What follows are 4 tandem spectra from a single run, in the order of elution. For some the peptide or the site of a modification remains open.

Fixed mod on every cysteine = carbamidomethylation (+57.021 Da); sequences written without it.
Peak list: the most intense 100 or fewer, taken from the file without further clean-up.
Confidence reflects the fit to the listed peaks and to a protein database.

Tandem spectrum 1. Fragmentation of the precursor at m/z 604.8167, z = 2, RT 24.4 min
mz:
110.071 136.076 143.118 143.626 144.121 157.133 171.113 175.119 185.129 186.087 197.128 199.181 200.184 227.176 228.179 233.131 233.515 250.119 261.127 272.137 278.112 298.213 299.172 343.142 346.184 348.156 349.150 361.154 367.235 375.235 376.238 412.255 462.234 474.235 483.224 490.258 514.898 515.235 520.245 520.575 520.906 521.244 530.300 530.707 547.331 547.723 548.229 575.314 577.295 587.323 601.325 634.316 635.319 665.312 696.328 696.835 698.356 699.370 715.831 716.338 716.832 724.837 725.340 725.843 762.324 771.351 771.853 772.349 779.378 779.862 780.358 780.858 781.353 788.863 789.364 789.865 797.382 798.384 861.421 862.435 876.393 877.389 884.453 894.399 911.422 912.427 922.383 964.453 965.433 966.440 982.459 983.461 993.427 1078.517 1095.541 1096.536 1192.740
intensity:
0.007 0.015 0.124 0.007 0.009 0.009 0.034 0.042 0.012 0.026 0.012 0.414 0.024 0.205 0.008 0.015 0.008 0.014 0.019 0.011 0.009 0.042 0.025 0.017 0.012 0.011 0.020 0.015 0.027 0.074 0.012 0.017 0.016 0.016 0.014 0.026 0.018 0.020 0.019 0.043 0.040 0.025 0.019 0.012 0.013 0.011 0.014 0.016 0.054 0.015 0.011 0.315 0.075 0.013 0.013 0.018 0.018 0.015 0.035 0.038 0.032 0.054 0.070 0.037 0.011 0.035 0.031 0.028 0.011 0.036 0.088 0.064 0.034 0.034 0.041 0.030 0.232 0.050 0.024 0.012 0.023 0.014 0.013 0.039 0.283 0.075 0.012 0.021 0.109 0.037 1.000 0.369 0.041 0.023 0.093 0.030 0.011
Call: unidentified

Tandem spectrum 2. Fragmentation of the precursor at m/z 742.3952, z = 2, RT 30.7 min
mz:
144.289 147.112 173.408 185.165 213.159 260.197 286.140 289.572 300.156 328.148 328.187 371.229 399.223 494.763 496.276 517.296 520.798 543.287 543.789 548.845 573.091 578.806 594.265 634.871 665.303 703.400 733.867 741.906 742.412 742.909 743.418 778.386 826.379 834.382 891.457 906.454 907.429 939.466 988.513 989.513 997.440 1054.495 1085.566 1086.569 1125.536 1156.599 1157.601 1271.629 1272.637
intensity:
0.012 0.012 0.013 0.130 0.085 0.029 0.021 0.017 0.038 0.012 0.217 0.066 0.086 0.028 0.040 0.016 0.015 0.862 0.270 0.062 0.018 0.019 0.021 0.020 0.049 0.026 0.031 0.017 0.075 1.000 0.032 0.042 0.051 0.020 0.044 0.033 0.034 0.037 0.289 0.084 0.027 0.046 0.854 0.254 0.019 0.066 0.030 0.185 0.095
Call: unassigned

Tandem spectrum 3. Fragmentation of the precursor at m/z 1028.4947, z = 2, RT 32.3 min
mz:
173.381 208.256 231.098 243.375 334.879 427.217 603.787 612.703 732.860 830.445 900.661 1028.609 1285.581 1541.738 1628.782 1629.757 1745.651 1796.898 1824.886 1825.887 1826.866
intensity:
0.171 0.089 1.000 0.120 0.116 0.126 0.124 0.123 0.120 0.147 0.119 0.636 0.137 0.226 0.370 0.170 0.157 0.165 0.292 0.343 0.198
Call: no reliable match

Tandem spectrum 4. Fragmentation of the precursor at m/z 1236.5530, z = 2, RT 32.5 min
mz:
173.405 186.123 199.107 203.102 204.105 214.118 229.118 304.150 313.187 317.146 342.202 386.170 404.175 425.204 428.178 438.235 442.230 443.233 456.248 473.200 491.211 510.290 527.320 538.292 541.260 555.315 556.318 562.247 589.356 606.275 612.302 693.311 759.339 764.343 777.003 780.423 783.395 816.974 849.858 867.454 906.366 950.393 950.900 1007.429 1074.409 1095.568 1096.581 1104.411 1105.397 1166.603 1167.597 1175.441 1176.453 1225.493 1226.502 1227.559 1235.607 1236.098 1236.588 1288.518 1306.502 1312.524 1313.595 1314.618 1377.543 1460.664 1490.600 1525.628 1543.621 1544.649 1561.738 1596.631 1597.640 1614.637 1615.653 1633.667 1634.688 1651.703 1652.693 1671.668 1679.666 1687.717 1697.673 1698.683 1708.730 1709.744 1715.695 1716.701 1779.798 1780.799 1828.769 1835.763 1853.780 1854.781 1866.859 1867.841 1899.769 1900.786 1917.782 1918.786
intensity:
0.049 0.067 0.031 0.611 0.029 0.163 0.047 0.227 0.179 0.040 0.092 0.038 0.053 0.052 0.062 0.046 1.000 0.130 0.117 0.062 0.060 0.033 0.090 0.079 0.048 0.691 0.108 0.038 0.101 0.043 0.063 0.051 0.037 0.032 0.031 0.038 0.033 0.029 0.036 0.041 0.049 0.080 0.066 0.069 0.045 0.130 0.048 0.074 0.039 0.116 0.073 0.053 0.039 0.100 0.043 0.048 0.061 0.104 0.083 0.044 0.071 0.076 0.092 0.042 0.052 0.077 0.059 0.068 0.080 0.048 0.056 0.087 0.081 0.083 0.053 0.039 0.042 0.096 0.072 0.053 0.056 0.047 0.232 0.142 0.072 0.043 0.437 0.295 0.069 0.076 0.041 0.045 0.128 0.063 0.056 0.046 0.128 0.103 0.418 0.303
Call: no confident match

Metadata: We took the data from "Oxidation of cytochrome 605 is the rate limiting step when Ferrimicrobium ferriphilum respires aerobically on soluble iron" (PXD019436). The sample under study is from Ferrimicrobium acidiphilum DSM 19497. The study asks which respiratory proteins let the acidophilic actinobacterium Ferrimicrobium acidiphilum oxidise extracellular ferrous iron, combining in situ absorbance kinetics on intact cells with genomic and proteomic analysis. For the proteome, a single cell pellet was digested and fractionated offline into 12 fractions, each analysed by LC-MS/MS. Digestion was done with trypsin. Mass spectrometer: Orbitrap Fusion. Fragmentation method: HCD.